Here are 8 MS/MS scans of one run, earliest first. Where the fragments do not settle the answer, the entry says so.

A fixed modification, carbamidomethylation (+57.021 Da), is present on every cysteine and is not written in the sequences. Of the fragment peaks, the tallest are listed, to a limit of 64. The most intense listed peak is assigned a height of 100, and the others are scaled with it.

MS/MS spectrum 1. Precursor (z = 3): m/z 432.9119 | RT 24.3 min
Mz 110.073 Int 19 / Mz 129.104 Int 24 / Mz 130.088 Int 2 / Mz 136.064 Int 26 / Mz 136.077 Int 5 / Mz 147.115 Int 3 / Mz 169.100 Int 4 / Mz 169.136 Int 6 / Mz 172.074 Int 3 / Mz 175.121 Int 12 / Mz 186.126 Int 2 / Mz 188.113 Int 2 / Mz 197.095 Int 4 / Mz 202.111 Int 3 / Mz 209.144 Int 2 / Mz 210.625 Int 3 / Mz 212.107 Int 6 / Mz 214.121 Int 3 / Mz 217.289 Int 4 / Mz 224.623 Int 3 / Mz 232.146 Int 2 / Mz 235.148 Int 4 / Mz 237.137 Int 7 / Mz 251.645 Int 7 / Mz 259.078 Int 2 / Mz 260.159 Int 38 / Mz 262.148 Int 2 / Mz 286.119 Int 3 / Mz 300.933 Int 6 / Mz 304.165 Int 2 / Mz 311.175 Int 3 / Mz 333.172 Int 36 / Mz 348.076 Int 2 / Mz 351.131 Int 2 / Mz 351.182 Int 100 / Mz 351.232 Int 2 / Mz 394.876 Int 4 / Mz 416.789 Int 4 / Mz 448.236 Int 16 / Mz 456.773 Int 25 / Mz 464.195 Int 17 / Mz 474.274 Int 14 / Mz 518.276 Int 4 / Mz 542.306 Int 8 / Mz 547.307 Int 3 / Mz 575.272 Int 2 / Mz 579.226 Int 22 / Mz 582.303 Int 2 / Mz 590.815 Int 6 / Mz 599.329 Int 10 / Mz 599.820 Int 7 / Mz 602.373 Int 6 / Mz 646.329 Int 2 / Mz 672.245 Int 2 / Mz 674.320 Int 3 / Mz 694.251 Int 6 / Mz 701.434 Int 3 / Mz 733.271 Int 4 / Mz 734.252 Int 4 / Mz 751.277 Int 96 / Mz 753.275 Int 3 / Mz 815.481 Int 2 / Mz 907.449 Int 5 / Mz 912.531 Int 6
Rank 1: VNGNPNVKPTTR (very strong, 99%)
Annotated peaks: y8(2+) (456.77), y4 (474.27), y1 (175.12), y11(2+) (599.33), y10(2+) (542.31), y5 (602.37), y8 (912.53), y11-17(2+) (590.82), b2-17 (197.10), b2 (214.12), y6 (701.43), a2 (186.13), y7 (815.48)

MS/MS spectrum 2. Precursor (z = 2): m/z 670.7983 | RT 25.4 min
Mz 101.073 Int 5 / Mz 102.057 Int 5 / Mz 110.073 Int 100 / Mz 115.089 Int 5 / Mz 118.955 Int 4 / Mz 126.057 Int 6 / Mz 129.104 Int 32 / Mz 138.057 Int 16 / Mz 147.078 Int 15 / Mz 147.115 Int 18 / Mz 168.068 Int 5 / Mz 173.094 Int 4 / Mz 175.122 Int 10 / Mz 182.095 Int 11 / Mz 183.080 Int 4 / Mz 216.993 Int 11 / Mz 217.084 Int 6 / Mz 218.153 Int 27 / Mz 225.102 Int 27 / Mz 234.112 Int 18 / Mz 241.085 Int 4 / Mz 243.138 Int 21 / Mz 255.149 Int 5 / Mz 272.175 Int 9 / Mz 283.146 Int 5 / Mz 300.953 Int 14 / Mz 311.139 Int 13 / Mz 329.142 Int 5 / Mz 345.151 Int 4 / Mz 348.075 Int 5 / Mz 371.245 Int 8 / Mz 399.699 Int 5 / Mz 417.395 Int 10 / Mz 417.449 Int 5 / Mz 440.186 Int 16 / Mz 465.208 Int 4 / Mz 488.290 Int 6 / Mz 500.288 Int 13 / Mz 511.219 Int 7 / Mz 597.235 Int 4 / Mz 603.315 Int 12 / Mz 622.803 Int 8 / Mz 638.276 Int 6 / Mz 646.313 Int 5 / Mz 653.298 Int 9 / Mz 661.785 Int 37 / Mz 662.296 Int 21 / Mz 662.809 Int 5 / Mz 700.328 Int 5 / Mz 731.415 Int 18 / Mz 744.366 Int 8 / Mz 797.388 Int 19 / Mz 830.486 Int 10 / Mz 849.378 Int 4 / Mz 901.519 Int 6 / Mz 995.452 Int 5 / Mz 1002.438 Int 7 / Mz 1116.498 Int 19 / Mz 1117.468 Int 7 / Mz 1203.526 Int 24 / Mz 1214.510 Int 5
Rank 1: HSNEEEDEVPR (very strong, 99%)
Annotated peaks: immonium H (110.07), p-18(2+) (661.79), b2 (225.10), y10 (1203.53), p-17(2+) (662.30), y9 (1116.50), y4 (500.29), y1 (175.12), y2 (272.18), y3 (371.25), y6 (744.37), y8 (1002.44), immonium E (102.06), y2-17 (255.15), b5 (597.24)

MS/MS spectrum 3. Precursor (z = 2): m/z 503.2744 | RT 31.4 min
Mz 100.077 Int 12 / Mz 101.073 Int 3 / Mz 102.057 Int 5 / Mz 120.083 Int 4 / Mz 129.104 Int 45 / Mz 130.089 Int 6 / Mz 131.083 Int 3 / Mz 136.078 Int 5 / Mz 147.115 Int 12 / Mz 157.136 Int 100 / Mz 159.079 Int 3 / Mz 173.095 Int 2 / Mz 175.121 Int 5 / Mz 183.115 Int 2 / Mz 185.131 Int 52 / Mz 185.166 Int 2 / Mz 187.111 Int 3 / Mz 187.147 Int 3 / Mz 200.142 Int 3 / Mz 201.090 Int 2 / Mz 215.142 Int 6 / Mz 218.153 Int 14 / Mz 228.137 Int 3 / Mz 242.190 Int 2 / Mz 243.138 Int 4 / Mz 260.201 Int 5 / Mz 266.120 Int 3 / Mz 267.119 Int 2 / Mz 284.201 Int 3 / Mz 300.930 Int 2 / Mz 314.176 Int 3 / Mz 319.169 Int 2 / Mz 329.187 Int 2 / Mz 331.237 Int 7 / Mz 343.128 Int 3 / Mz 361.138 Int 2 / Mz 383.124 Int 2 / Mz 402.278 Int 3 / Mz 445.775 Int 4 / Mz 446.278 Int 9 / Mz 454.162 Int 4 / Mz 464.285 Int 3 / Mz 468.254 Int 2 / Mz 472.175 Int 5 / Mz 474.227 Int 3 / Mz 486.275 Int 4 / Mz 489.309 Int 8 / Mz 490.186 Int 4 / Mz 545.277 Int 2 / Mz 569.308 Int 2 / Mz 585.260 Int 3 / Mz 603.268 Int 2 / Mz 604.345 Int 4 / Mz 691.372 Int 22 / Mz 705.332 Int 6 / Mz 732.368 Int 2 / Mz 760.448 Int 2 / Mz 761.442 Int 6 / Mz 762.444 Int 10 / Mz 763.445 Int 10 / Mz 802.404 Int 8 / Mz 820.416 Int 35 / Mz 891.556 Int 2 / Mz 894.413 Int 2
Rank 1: ALESDSALAK via the M+1 peak (very strong, 99%)
Annotated peaks: a2 (157.14), b2 (185.13), y1-18 (129.10), y8 (820.42), y7 (691.37), y2 (218.15), y1 (147.12), y5 (489.31), y8-18 (802.40), y3 (331.24), y1-17 (130.09), internal-LE-28 (215.14), immonium E (102.06), internal-LE (243.14), b3 (314.18), y4 (402.28), y2-18 (200.14), internal-SA (159.08), b6-18 (585.26), internal-SA-28 (131.08), b6 (603.27), internal-SDSA (361.14)

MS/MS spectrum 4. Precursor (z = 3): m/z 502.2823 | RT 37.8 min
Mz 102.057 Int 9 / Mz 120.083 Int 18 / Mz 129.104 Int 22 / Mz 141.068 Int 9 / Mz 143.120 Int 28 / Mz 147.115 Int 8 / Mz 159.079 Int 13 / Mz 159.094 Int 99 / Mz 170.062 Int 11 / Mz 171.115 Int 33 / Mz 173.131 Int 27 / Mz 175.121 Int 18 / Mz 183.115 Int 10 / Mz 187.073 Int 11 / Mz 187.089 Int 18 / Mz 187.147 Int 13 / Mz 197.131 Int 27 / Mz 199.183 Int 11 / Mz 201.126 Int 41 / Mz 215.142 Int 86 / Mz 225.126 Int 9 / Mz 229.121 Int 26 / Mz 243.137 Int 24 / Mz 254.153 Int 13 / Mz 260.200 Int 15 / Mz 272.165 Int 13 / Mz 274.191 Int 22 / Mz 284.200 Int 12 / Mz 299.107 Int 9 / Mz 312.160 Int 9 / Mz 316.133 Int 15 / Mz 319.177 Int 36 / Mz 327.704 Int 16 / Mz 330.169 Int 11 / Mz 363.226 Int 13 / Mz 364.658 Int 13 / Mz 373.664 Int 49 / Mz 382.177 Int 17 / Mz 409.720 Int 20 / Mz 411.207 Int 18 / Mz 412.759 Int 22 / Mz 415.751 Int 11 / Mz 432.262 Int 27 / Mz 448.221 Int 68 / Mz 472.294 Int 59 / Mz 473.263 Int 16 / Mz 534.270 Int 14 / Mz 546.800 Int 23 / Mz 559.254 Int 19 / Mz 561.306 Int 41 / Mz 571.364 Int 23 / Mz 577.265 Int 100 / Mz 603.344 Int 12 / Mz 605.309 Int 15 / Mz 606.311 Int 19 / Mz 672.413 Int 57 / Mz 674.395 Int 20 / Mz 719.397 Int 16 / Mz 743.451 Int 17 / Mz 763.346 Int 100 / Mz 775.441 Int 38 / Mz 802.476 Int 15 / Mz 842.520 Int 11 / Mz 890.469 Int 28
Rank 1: GEILFN(+0.98)GKDINKR (moderate, 70%)
Annotated peaks: y9(2+) (546.80), y1 (175.12), immonium F (120.08), y8(2+) (473.26), a3 (272.17), a2 (159.08), y10(2+) (603.34), y7(2+) (415.75), b2 (187.07), immonium E (102.06)

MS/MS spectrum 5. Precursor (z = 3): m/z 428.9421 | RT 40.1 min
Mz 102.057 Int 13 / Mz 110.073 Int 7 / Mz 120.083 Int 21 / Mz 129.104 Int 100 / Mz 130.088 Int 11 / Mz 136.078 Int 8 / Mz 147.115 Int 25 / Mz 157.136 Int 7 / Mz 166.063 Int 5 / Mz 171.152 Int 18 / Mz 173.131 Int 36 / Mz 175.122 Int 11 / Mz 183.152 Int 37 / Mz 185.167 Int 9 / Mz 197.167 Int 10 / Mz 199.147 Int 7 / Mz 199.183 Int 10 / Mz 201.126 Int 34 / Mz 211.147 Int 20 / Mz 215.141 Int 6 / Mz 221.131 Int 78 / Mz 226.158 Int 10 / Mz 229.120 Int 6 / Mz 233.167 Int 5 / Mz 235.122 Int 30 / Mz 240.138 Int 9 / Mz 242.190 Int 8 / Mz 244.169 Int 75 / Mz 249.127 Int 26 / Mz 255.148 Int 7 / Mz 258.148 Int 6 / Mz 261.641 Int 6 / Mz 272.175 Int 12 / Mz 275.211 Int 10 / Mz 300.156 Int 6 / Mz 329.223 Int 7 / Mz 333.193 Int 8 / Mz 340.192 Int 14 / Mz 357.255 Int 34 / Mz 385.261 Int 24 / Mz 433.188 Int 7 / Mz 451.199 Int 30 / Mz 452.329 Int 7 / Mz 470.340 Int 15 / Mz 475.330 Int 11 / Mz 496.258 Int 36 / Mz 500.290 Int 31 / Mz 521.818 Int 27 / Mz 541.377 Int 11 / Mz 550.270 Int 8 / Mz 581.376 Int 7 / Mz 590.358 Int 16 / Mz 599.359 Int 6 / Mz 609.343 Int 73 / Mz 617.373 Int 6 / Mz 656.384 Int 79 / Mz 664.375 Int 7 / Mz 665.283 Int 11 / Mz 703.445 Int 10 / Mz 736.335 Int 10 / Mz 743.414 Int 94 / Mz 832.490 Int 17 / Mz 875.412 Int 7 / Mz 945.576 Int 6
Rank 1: KIPIELDSIKK via the M+1 peak (strong, 90%)
Annotated peaks: y1-18 (129.10), y9(2+) (521.82), y1 (147.12), y7 (832.49), y5 (590.36), immonium E (102.06), y4 (475.33), y1-17 (130.09), y6 (703.45), y2 (275.21), b2 (242.19), b4 (452.33), b5 (581.38), y8 (945.58)

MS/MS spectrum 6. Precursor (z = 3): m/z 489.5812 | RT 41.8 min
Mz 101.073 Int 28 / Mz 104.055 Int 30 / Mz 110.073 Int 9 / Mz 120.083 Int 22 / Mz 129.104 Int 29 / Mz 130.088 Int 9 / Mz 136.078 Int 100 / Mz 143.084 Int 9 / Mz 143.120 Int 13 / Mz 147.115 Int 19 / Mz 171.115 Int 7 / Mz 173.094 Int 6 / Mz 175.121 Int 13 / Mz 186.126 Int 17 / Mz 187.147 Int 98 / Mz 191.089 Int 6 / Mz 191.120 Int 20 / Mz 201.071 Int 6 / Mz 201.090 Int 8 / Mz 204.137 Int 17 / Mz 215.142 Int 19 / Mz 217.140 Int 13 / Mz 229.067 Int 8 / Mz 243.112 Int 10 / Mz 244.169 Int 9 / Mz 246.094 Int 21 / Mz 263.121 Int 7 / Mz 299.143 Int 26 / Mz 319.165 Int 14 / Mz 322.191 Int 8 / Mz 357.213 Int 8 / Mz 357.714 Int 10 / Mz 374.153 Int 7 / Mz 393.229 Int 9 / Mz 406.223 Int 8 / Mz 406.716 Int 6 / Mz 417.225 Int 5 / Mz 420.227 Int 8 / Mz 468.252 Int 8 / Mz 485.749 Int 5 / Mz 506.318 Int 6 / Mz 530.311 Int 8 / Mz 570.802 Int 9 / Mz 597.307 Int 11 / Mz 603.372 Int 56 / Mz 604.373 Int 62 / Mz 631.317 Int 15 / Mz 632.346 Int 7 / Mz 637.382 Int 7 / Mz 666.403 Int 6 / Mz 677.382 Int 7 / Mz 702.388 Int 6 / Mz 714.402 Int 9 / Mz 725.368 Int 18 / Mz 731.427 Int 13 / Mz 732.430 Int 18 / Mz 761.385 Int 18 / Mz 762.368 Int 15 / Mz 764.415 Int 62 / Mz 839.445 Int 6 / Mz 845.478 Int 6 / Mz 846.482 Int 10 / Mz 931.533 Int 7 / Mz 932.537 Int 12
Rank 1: YYGLMHVNAVN(+0.98)GK (strong, 95%)
Annotated peaks: immonium Y (136.08), immonium M (104.06), y1-18 (129.10), a2 (299.14), y1 (147.12), y2 (204.14), y2-18 (186.13), y3 (319.17), y11(2+) (570.80), immonium H (110.07), y1-17 (130.09), y8(2+) (420.23), y7 (702.39), y8 (839.45), y9(2+) (485.75)

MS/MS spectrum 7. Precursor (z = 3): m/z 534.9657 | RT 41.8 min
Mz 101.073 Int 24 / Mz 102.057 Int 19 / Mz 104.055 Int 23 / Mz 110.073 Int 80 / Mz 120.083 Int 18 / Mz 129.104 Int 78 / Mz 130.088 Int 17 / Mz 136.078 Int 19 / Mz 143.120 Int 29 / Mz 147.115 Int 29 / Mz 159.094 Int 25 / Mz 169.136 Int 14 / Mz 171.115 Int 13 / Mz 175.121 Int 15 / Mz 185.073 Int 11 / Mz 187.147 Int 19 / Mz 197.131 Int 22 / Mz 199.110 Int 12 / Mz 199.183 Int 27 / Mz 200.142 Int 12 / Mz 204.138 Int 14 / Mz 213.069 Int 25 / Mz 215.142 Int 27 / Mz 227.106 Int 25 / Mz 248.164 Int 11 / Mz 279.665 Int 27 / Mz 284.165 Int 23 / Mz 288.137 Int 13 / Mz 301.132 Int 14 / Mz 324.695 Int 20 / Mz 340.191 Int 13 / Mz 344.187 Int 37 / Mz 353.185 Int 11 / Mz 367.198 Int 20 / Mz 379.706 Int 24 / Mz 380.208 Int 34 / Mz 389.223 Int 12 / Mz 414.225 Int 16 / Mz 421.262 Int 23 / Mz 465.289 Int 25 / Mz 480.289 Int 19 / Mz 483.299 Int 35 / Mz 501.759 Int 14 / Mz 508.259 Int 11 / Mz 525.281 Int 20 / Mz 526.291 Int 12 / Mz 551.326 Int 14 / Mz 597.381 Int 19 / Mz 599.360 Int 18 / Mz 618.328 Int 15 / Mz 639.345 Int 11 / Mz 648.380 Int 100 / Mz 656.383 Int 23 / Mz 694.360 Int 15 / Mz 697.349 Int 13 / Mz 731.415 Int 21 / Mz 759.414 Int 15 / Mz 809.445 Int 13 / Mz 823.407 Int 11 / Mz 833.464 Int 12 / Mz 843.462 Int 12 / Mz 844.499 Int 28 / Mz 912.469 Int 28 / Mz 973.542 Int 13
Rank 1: HGILHEAWGPLGQGK via the M+3 peak (strong, 90%)
Annotated peaks: immonium H (110.07), y1-18 (129.10), b6(2+) (344.19), b7(2+) isotope (380.21), y1 (147.12), b5(2+) (279.67), immonium W (159.09), immonium Q (101.07), b7(2+) (379.71), y7 (656.38), b4 (421.26), immonium E (102.06), y6 (599.36), y1-17 (130.09), y2 (204.14), y4 (389.22)

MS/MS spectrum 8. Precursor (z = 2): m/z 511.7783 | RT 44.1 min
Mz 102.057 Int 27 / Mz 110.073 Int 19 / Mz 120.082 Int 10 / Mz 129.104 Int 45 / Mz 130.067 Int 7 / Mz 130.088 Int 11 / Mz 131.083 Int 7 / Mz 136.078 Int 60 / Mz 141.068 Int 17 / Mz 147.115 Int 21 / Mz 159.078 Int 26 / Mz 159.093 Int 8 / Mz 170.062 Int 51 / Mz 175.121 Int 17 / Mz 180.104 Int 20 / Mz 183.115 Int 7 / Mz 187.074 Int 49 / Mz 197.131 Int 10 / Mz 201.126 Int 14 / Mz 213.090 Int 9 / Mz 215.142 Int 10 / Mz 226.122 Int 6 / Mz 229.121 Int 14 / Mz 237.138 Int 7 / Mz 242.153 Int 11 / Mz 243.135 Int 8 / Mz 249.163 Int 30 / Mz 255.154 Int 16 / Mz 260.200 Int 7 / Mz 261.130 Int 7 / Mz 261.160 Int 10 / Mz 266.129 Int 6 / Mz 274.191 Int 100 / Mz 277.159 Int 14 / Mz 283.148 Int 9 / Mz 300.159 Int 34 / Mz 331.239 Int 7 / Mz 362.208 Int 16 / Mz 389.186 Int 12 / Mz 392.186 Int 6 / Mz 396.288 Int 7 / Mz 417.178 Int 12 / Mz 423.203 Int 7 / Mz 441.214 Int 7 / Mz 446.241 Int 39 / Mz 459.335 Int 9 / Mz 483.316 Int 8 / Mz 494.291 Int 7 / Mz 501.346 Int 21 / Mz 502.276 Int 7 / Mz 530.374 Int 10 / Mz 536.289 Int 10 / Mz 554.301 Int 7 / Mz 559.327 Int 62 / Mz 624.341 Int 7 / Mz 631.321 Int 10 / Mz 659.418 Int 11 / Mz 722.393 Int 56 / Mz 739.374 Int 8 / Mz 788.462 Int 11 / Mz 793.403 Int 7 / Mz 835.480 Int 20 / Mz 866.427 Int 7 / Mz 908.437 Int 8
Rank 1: GELYLGDVR via the M+1 peak (very strong, 99%)
Annotated peaks: y2 (274.19), y5 (559.33), immonium Y (136.08), y6 (722.39), b2 (187.07), y4 (446.24), b3 (300.16), internal-LY-28 (249.16), immonium E (102.06), a2 (159.08), y7 (835.48), y1 (175.12), internal-LY (277.16), internal-EL-28 (215.14), internal-EL (243.14), p-18(2+) (502.28)

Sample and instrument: The protease here was trypsin. Instrument used: Q Exactive HF-X. Fragmentation used: HCD.